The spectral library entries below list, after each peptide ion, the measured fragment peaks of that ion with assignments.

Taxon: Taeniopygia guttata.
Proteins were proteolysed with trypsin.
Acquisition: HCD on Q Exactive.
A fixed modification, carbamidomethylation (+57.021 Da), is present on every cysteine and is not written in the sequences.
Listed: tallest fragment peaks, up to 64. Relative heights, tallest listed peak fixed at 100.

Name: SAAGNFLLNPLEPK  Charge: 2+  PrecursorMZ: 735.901
102.056	14	immonium E
110.071	43	?
115.087	18	?
120.081	100	immonium F
128.071	13	?
128.082	16	?
129.066	39	?
129.102	86	y1-H2O
130.087	35	y1-NH3
131.081	34	a2
131.118	16	?
136.076	73	?
141.102	12	?
143.082	20	?
147.113	62	y1
152.070	12	?
155.082	16	?
159.077	65	b2
169.097	12	?
171.076	14	?
171.113	17	?
175.119	59	?
185.092	11	?
185.165	27	?
186.087	12	?
188.103	14	?
197.129	12	?
198.087	13	?
199.180	79	?
200.103	14	AAG internal
201.123	16	?
204.133	21	?
212.103	14	b3-H2O
213.087	12	?
213.159	18	?
214.118	19	?
216.098	22	?
226.155	14	y2-H2O
227.175	74	?
228.134	15	?
230.113	17	b3
242.150	18	?
243.109	19	AGN internal
244.165	92	y2
249.159	26	?
257.125	11	?
303.177	12	?
325.187	12	LNP internal
328.160	15	?
340.186	29	PLE internal
340.259	13	?
355.197	24	y3-H2O
384.151	27	b5-NH3
454.227	16	NPLE internal
458.238	13	?
531.225	15	b6-NH3
583.344	43	y5
662.326	21	?
663.338	14	?
697.389	28	y6
810.472	32	y7
923.557	25	y8
1070.622	15	y9
1194.517	14	?
How sure: very strong

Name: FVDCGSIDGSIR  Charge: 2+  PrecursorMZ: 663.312
98.097	4	?
100.076	2	?
100.087	2	?
101.071	9	?
102.055	2	?
110.072	10	?
112.087	2	immonium R-NH3
119.939	2	?
120.081	100	immonium F
128.082	2	?
129.102	8	?
133.043	5	immonium C(cam)
133.061	12	?
141.102	4	?
147.113	5	?
158.093	2	y1-NH3
169.097	5	?
175.119	15	y1
185.165	6	?
187.071	2	?
208.184	2	?
212.139	5	?
215.103	2	VD internal
216.099	2	?
218.059	2	CG internal
219.149	80	a2
240.134	23	?
242.076	4	?
247.144	21	b2
248.160	2	?
276.065	6	DC internal
288.143	4	?
288.203	2	y2
301.188	3	?
304.162	2	?
320.132	2	?
339.202	5	?
358.171	5	?
362.170	9	b3
413.251	4	?
416.202	15	?
429.210	17	?
432.257	24	y4
448.189	6	?
472.263	6	?
488.284	2	?
504.255	17	?
514.263	8	?
542.288	4	?
543.289	7	?
547.283	12	y5
619.303	4	?
660.367	8	y6
747.400	9	y7
768.367	2	?
804.420	25	y8
897.407	2	?
964.452	19	y9
983.451	2	?
984.436	5	?
1061.472	4	y10-H2O
1062.456	2	y10-NH3
1079.477	58	y10
1112.505	2	?
How sure: very strong